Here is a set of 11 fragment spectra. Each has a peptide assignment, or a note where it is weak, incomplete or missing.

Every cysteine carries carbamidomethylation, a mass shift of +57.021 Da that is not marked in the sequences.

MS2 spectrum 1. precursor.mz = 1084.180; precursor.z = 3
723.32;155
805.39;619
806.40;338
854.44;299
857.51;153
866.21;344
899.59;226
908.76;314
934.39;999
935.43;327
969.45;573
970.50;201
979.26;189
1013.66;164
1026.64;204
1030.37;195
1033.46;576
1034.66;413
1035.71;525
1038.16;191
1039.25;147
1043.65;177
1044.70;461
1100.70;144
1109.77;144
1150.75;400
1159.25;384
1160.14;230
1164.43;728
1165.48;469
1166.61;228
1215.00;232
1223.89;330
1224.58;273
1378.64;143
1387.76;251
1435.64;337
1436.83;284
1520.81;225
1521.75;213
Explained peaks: y7 805.39; y8 +E 934.39; y9 +V 1033.46; y10 +M 1164.43; y12 +TL 1378.64; y13 +G 1435.64; y16^2 +PVV 866.21; b13 1520.81; b16^2 +PVV 908.76; b20^2 1109.77; b21^2 +V 1159.25; b22^2 +E 1223.89; b16-H2O^2 899.59; b20-H2O^2 1100.70; y7+i 806.40; y8+i 935.43; y9+i 1034.66; y10+i 1165.48; y13+i 1436.83; b13+i 1521.75
Proposed sequence: LQDYGFHSPTTSWPVVGTLMVEPTESEDK, 0.90
Calculated monoisotopic mass: 3249.5176 Da

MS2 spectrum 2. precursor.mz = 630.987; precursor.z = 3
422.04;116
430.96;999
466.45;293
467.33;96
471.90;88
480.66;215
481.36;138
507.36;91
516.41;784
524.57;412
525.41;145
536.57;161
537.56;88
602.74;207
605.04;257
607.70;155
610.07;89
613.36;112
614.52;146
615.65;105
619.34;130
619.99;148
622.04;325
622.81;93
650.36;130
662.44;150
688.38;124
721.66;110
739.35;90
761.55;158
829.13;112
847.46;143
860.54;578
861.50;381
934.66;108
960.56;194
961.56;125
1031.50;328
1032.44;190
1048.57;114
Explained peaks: y6 650.36; y8 +PL 860.54; y8^2 430.96; y9^2 +A 466.45; b8 847.46; b9 +L 960.56; b10 +A 1031.50; b10^2 516.41; b9-H2O^2 471.90; b10-H2O^2 507.36; y8+i 861.50; b9+i 961.56; b10+i 1032.44
Proposed sequence: SPQSFQDGLAPLSTDLSK, 0.60 / other, 0.40

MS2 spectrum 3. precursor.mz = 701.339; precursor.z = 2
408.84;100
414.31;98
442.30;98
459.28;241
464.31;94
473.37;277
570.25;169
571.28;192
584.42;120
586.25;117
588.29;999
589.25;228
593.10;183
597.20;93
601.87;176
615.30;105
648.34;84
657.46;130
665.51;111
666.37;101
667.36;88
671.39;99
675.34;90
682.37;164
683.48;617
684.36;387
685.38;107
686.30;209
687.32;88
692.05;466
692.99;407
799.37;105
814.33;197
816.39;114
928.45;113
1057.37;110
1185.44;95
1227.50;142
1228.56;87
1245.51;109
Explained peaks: y3 +QRR 459.28; y4 +E 588.29; y6 +LD 816.39; y6^2 408.84; y7^2 +E 473.37; y9^2 +QE 601.87; b5 586.25; b7 +LD 814.33; b10 +EQR 1227.50; y3-NH3 442.30; y4-H2O 570.25; y4-NH3 571.28; y5-NH3 686.30; y6-NH3 799.37; y7-NH3 928.45; b6-NH3 682.37; precursor-H2O^2 692.05; y4+i 589.25; y5-NH3+i 687.32; b10+i 1228.56
Proposed sequence: AQQEELDEQRR, 0.99
Calculated monoisotopic mass: 1400.6644 Da

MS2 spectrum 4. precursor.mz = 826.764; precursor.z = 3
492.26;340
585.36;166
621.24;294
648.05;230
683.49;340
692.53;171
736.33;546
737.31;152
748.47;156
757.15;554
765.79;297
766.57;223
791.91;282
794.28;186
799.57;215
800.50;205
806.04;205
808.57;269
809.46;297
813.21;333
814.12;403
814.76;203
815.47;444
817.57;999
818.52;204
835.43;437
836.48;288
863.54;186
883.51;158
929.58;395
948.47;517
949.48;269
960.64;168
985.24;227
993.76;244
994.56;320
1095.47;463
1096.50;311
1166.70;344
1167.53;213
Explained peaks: y4 492.26; y5 +E 621.24; y6 +D 736.33; y7 +V 835.43; y8 +I 948.47; y9 +F 1095.47; b5 585.36; b13^2 692.53; b14^2 +F 765.79; b17^2 +IVD 929.58; b12-H2O^2 648.05; b13-H2O^2 683.49; b21^2 or y10 1166.70; y6+i 737.31; y7+i 836.48; y8+i 949.48; y9+i 1096.50
Proposed sequence: IDLDKPTVNTNTAFIVDEPFTK, 0.90
Calculated monoisotopic mass: 2477.2690 Da

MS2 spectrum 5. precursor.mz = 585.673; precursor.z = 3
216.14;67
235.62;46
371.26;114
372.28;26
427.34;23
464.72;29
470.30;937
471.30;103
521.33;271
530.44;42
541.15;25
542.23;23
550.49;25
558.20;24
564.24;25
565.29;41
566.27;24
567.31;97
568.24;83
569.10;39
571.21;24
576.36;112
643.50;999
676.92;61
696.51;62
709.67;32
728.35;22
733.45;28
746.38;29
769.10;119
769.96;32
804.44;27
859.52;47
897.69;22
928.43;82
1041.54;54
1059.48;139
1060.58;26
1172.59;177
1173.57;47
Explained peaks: y4 470.30; y4^2 235.62; y6 +LL 696.51; y14^2 804.44; b6 746.38; b7 +I 859.52; b9 +SL 1059.48; b9^2 530.44; b10 +L 1172.59; b11^2 +L 643.50; y5-H2O 565.29; b3-H2O 371.26; b6-H2O 728.35; b8-H2O 928.43; b8-H2O^2 464.72; b9-H2O 1041.54; b9-H2O^2 521.33; y4+i 471.30; b9+i 1060.58; b10+i 1173.57
Proposed sequence: FQLEDLISLLLPPTR, 0.90
Calculated monoisotopic mass: 1753.9978 Da

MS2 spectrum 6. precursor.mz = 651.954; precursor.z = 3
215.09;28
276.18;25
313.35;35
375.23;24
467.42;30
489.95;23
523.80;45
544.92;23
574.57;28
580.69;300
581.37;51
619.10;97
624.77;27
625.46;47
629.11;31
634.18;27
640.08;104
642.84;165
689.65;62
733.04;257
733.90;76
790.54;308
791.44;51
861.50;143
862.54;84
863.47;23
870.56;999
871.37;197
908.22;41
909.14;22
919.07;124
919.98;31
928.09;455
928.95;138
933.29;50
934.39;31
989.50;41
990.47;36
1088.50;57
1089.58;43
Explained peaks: y8 933.29; y8^2 467.42; y9^2 +I 523.80; y11^2 +SD 624.77; y13^2 +SE 733.04; y14^2 +D 790.54; y15^2 +C 870.56; y15^3 580.69; y16^2 +D 928.09; y16^3 619.10; b2 +VD 215.09; b3 +C 375.23; b4 +D 489.95; b8 908.22; y16-H2O^2 919.07; b8+i 909.14; y8+i 934.39
Proposed sequence: VDCDSESDIASQYHISK, 0.99
Calculated monoisotopic mass: 1952.8422 Da

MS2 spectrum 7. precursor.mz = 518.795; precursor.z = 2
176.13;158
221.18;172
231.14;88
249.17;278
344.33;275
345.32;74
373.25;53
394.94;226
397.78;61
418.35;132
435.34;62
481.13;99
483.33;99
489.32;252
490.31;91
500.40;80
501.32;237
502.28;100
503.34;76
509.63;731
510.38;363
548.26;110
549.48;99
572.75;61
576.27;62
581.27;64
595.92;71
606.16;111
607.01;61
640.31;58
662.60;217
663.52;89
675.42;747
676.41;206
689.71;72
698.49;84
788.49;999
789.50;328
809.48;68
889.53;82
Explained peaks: y4 418.35; y5 +A 489.32; y6 +W 675.42; y7 +I 788.49; y7^2 394.94; y8 +T 889.53; b2 +FT 249.17; b4 +IW 548.26; b6 +AG 676.41; b2-H2O 231.14; a2 221.18; b3-H2O or y3-NH3 344.33; precursor-H2O^2 509.63; y5+i 490.31; y7+i 789.50
Proposed sequence: FTIWAGTLK, 0.99
Calculated monoisotopic mass: 1035.5753 Da

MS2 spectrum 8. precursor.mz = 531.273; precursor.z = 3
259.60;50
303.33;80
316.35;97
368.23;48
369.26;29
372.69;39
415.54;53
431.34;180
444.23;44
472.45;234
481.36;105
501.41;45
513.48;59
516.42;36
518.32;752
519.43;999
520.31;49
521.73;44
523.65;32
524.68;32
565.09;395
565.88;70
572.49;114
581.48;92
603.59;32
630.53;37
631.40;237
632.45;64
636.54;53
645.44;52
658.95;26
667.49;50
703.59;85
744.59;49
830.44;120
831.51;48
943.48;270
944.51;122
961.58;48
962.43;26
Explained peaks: y2 +QR 303.33; y3 +Q 431.34; y4 +S 518.32; y5 +L 631.40; y6 +L 744.59; y10^2 603.59; y11^2 +Q 667.49; b8 961.58; b8^2 481.36; b10^2 +LS 581.48; b11^2 +Q 645.44; y4-NH3 501.41; b7-H2O 830.44; b8-H2O 943.48; b8-H2O^2 472.45; b10-H2O^2 572.49; y5+i 632.45; b7-H2O+i 831.51; b8-H2O+i 944.51; b8+i 962.43
Proposed sequence: EEQDKFALLSQQR, 0.99
Calculated monoisotopic mass: 1590.8002 Da

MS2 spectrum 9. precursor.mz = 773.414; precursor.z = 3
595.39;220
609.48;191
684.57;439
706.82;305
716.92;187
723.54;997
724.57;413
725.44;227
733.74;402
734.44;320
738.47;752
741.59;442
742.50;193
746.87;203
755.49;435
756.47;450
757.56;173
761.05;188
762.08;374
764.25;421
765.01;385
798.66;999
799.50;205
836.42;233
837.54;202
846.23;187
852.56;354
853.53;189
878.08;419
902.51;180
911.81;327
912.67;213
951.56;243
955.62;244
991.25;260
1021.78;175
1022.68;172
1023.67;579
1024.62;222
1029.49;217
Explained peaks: y6 723.54; y7 +E 852.56; y8 +V 951.56; b13^2 684.57; b14^2 +V 733.74; b15^2 +E 798.66; y6+i 724.57; y7+i 853.53
Proposed sequence: DKAQEPAQTDVLAVEPPQIIR, 0.90
Calculated monoisotopic mass: 2317.2278 Da

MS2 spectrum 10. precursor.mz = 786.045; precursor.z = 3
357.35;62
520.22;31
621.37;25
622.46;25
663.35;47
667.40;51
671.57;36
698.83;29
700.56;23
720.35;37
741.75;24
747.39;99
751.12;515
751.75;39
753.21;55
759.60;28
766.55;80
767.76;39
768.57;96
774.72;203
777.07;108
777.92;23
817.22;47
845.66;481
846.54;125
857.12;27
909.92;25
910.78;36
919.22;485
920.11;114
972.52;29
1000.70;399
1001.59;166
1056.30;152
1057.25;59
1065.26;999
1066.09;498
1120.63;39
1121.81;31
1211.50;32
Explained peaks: y13^2 766.55; y14^2 +T 817.22; y15^2 +G 845.66; y16^2 +F 919.22; y17^2 +Y 1000.70; y18^2 +E 1065.26; y19^3 +Q 753.21; b3 +VQE 357.35; b4 +Y 520.22; b5 +F 667.40; y19-H2O^3 or y19-NH3^3 747.39; y18-H2O^2 or y18-NH3^2 1056.30
Proposed sequence: VQEYFGTDQESYSNHIGIIR, 0.90
Calculated monoisotopic mass: 2355.1131 Da

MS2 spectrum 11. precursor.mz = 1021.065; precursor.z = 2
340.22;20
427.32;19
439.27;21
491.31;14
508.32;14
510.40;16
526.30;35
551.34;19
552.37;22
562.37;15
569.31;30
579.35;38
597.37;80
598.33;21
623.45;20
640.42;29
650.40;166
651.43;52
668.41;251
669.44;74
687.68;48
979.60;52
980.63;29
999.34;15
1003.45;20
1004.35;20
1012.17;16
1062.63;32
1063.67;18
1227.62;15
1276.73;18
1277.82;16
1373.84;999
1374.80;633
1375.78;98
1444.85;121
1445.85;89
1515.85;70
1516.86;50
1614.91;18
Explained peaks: y9 979.60; y13 1373.84; y13^2 687.68; y14 +A 1444.85; y15 +A 1515.85; b4 427.32; b5 +V 526.30; b6 +A 597.37; b7 +A 668.41; b11 1062.63; b5-H2O 508.32; b6-H2O 579.35; b7-H2O 650.40; a6 569.31; a7 640.42; b6+i 598.33; b7-H2O+i 651.43; b7+i 669.44; y9+i 980.63; b11+i 1063.67; y13+i 1374.80; y14+i 1445.85; y15+i 1516.86
Proposed sequence: SPLEVAAPPSLGSSVEFLIK, 0.90
Calculated monoisotopic mass: 2040.1143 Da

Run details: Source species: Magallana gigas. The proteins underwent trypsin digestion. Expect fragment mass errors of up to 0.5 m/z.